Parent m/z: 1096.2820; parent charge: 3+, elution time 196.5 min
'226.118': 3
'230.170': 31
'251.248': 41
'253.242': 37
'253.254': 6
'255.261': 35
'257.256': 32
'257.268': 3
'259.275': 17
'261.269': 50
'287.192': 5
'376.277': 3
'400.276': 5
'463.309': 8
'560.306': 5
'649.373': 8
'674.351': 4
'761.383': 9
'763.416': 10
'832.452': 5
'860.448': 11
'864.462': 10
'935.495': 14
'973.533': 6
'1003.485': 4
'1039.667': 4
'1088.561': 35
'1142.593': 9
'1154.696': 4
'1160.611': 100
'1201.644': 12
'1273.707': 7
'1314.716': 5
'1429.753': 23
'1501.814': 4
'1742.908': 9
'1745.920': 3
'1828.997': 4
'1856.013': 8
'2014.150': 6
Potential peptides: {"[TMT6plex]-GIC[Carbamidomethyl]NSVLDILDK[TMT6plex]NLIPQATNGESK[TMT6plex]": "99%"}
Monoisotopic mass: 3285.8211 Da
Mass error: +0.9 ppm
Share of listed intensity explained: 56%
Cleavages seen: 19 of 23
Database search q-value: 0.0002
Source protein: 14-3-3 protein epsilon (MGAL_10B038779, A0A8B6GKK5)
Protein positions: 249-272
Organism: Mytilus galloprovincialis
Interpreted peaks: 226.118 is int(PQ), 230.170 is intact tag, 287.192 is b1, 376.277 is y1, 400.276 is b2, 463.309 is y2, 560.306 is b3, 649.373 is y4, 674.351 is b4, 761.383 is b5, 763.416 is y5, 832.452 is a6, 860.448 is b6, 864.462 is y6, 935.495 is y7, 973.533 is b7, 1088.561 is b8, 1142.593 is y9-H2O, 1160.611 is y9, 1201.644 is b9, 1273.707 is y10, 1314.716 is b10, 1429.753 is b11, 2014.150 is b14

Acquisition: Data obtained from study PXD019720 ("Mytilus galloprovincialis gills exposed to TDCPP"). The sample was prepared from Mytilus galloprovincialis. Recorded for this sample: run type: fraction series; material: gills; mixed conditions: control, solvent control (acetone) and TDCPP 10 µg/L at 7 and 28 days; extract: high pH reversed-phase peptide fraction; fraction: fraction 7. Peptides were generated by digestion with trypsin. MS used: LTQ Orbitrap Elite.